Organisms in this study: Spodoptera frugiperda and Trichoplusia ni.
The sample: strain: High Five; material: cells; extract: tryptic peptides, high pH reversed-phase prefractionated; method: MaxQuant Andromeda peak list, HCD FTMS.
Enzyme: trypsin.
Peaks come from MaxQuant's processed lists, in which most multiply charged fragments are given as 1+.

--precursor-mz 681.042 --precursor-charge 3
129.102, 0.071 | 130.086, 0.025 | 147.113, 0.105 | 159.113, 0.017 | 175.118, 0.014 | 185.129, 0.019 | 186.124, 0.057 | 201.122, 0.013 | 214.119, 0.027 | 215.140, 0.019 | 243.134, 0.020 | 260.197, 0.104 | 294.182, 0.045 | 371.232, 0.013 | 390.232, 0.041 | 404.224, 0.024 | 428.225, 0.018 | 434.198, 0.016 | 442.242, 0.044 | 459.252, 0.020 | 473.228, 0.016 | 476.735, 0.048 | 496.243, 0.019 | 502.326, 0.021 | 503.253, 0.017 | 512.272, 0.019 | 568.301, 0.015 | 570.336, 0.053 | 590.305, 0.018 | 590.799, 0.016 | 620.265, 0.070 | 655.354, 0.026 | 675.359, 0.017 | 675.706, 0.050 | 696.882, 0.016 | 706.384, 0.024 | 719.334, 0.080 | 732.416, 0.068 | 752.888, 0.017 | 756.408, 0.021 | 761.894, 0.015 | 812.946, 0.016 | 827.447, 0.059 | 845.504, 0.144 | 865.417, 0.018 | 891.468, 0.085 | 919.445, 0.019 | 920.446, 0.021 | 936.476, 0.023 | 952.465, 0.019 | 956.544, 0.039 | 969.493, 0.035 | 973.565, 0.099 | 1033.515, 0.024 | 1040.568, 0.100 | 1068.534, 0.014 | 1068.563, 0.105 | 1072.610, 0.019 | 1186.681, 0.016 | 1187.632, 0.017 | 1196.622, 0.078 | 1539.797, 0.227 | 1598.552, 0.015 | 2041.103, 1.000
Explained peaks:
* 147.113 = y1
* 260.197 = y2
* 502.326 = y4
* 732.416 = y6
* 845.504 = y7
* 973.565 = y8
* 1072.610 = y9
* 1186.681 = y10
* 442.242 = b4
* 570.336 = b5
* 428.225 = b8^2
* 969.493 = b9
* 1068.563 = b10
* 1196.622 = b11
* 655.354 = b12^2
* 1539.797 = b14
* 891.468 = b16^2
* 129.102 = y1-H2O
* 130.086 = y1-NH3
* 371.232 = y3-H2O
* 956.544 = y8-NH3
* 952.465 = b9-NH3
* 476.735 = b9-NH3^2
* 590.305 = b11-NH3^2
* 696.882 = b13-H2O^2
* 761.894 = b14-NH3^2
* 1040.568 = a10
* 675.359 = prec-NH3^3
* 2041.103 = prec
* 186.124 = internal NV-CO
* 214.119 = internal NV
* 215.140 = internal LT
* 243.134 = internal EI
* 473.228 = internal TEIE
Plausible peptides:
1. VRGEKPGMNVQLTEIEIK, 0.99
Molecular formula: C88H153N25O28S
Theoretical neutral mass: 2040.1038 Da
Matched intensity: 78%
Cleavages seen: 10 of 17
Order taken from the database: V1-E4, P6-M8, T13-E14, I15-E16